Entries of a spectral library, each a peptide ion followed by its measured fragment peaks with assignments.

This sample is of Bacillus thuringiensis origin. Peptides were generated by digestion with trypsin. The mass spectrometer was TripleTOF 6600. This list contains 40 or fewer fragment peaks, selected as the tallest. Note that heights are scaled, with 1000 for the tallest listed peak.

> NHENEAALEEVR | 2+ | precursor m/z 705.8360
BEGIN PEAKS
(110.070, 217) Imm-H
(120.082, 108)
(129.102, 260)
(147.110, 130)
(175.123, 87)
(178.055, 130)
(183.126, 130)
(210.024, 527)
(212.029, 173)
(235.082, 130) b2-NH3
(252.108, 721) b2
(285.040, 151)
(339.174, 108)
(364.119, 174) b3-NH3
(381.148, 255) b3
(403.227, 109) y3
(494.256, 107)
(495.200, 180) b4
(533.966, 108)
(624.260, 129)
(639.301, 89)
(645.355, 106) y5
(675.318, 107)
(678.348, 130)
(679.807, 150)
(685.361, 107)
(685.728, 130)
(688.351, 172)
(716.394, 195) y6
(787.424, 265) y7
(901.468, 130)
(916.469, 258) y8
(992.528, 135)
(1030.511, 603) y9
(1040.472, 114)
(1159.552, 1000) y10
(1296.613, 425) y11
(1376.617, 290)
(1393.643, 717)
(1606.866, 129)
END PEAKS
Confidence: secure

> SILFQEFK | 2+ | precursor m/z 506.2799
BEGIN PEAKS
(120.082, 68) Imm-F
(128.109, 27)
(129.103, 27) y1-H2O
(133.085, 46)
(136.075, 59)
(137.062, 40)
(147.113, 46) y1
(173.129, 879) a2
(177.109, 32)
(183.113, 31) b2-H2O
(200.141, 163)
(201.124, 293) b2
(228.136, 102)
(233.165, 63)
(258.108, 36) internal-QE
(261.163, 39)
(276.133, 25) internal-FQ
(294.181, 77) y2
(314.206, 47) b3
(324.230, 42)
(389.220, 49) internal-LFQ
(391.201, 54)
(405.190, 94)
(406.220, 66) y6(2+)
(423.223, 56) y3
(487.292, 33)
(518.259, 70) internal-LFQE
(533.275, 33) y4-H2O
(534.257, 73) y4-NH3
(551.284, 155) y4
(583.420, 245)
(665.330, 23)
(698.350, 444) y5
(702.393, 34)
(746.483, 284)
(791.458, 26)
(811.434, 1000) y6
(834.471, 26)
(859.563, 24)
(869.550, 73)
END PEAKS
Confidence: secure

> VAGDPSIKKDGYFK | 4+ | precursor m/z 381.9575
BEGIN PEAKS
(110.070, 1000)
(120.080, 564) Imm-F
(121.041, 174)
(129.100, 673)
(133.038, 261)
(136.078, 145) Imm-Y
(143.117, 319) a2
(145.068, 145)
(147.113, 145) y1
(169.135, 204)
(171.113, 319) b2
(173.053, 174)
(175.110, 163)
(210.024, 232)
(237.112, 174)
(244.094, 146) internal-AGD
(270.187, 219)
(275.161, 204)
(343.161, 181) b4
(351.187, 408)
(357.217, 267)
(373.182, 236)
(386.217, 207)
(416.246, 252)
(463.270, 888)
(479.259, 331)
(507.259, 224)
(514.263, 348) y4
(515.786, 377)
(543.301, 170) y9(2+)
(567.361, 233)
(570.316, 233)
(572.345, 234)
(629.292, 290) y5
(649.344, 174) y11(2+)
(717.374, 319)
(719.380, 475)
(757.397, 262)
(1182.650, 858) y10
(1354.713, 478) y12
END PEAKS
Confidence: secure

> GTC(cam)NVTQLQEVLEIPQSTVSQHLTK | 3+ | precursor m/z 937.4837
BEGIN PEAKS
(129.104, 57) y1-H2O
(136.076, 53)
(159.090, 71)
(185.166, 83) internal-VL-CO
(210.026, 106)
(213.162, 40) internal-VL
(215.130, 40)
(226.117, 37) internal-PQ
(233.130, 41)
(261.129, 44)
(389.181, 162)
(425.229, 40)
(488.261, 52)
(504.228, 42) a5
(515.196, 95) b5-NH3
(532.222, 73) b5
(570.323, 44)
(600.299, 45) internal-PQSTVS
(618.307, 40)
(670.360, 47)
(713.392, 56) y6
(762.361, 40)
(812.465, 49) y7
(874.415, 93) b8
(913.506, 48) y8
(940.477, 38)
(978.496, 36)
(1000.542, 110) y9
(1045.407, 39)
(1073.522, 46)
(1128.606, 46) y10
(1131.518, 40) b10
(1185.550, 36)
(1207.647, 40) y11-H2O
(1225.656, 1000) y11
(1230.581, 75) b11
(1338.741, 89) y12
(1426.145, 69)
(1467.783, 65) y13
(2949.377, 104)
END PEAKS
Confidence: secure